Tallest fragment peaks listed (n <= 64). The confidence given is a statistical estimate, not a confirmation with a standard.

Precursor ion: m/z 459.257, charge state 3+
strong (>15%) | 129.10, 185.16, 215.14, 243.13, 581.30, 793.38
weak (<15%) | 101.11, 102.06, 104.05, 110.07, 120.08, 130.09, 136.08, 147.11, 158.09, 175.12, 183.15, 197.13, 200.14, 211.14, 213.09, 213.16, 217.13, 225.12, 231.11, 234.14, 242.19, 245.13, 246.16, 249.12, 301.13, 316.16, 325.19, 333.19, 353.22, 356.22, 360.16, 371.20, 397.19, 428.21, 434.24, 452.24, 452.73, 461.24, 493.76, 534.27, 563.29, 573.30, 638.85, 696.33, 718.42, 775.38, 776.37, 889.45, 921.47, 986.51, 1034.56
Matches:
1. VIELKPDFTSAR: 0.99
Modified residues: none
Theoretical neutral mass: 1374.7507 Da
Cleavages seen: 11 of 11
Organism: Dicentrarchus labrax
Neutral mass: 1374.749 Da
Residues the ladder does not order: none
Peak labels:
* 793.38 = y7
* 185.16 = a2
* 581.30 = y5
* 215.14 = internal-IE-CO
* 243.13 = internal-IE
* 120.08 = imm F
* 573.30 = y10-H2O 2+
* 213.16 = b2
* 242.19 = internal-LK
* 175.12 = y1
* 696.33 = y6
* 461.24 = y8 2+
* 434.24 = y4
* 333.19 = y3
* 921.47 = y8
* 102.06 = imm E
* 397.19 = y7 2+
* 638.85 = y11 2+
* 213.09 = internal-PD
* 249.12 = internal-FT
* 775.38 = y7-H2O
* 1034.56 = y9
* 158.09 = y1-NH3
* 231.11 = internal-FT-H2O
* 246.16 = y2
* 452.24 = y8-H2O 2+
* 101.11 = imm K
* 316.16 = y3-NH3
* 360.16 = internal-PDF
* 356.22 = internal-IEL
* 225.12 = internal-IE-H2O
* 563.29 = y5-H2O
* 452.73 = y8-NH3 2+

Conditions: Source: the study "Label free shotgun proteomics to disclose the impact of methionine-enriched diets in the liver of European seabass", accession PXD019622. Taxon: Dicentrarchus labrax. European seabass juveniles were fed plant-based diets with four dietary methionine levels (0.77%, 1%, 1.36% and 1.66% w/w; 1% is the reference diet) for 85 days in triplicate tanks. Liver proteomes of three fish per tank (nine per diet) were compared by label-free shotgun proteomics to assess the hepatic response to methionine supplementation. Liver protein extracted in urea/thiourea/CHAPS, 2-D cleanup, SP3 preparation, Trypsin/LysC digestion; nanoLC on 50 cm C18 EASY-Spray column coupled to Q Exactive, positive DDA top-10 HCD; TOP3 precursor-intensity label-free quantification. Enzyme used for proteolysis: trypsin. Measured on Q Exactive.